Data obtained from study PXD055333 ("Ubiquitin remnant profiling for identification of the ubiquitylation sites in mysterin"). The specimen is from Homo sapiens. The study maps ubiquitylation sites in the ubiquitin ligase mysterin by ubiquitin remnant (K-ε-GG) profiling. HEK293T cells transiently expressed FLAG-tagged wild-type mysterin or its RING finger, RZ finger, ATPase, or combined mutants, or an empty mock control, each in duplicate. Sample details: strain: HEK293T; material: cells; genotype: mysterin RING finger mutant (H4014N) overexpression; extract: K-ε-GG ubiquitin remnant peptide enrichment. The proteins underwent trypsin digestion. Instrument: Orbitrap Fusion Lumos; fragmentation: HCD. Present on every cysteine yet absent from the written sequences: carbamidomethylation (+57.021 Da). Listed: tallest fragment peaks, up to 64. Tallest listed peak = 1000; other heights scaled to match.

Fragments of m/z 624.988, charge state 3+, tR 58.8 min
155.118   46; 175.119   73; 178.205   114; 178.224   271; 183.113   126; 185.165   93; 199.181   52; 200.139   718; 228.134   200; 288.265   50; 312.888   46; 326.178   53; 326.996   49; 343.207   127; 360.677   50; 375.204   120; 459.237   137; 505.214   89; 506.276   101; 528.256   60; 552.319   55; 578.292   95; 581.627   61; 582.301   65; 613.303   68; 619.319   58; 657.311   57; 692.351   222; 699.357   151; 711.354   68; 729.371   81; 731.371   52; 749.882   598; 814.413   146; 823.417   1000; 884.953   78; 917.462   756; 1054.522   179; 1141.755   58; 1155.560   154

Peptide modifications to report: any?
Yep: a diglycine remnant of ubiquitin on K5.

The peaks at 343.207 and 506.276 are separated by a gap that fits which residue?
The separation is 163.069, consistent with tyrosine (Y) at residue mass 163.063.

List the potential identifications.
NLFTK(+114.04)THPQWYPAR - 0.99

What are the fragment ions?
175.119 [y1], 200.139 [a2], 228.134 [b2], 326.178 [y3-NH3], 343.207 [y3], 375.204 [b3], 459.237 [y7++], 506.276 [y4], 578.292 [y9++], 582.301 [b9-H2O++], 619.319 [precursor-NH3+++], 692.351 [y5], 699.357 [y10++], 749.882 [y11++], 814.413 [b12++], 823.417 [y12++], 917.462 [y7], 1054.522 [y8], 1155.560 [y9]

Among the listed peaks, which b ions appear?
b2, b3 and b12.

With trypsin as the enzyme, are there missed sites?
No site was missed.

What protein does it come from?
Very-long-chain enoyl-CoA reductase (TECR, Q9NZ01), residues 34 to 47.

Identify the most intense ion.
Peak m/z 823.417 -> y12++: the last 12 residues (FTKTHPQWYPAR), charge 2+.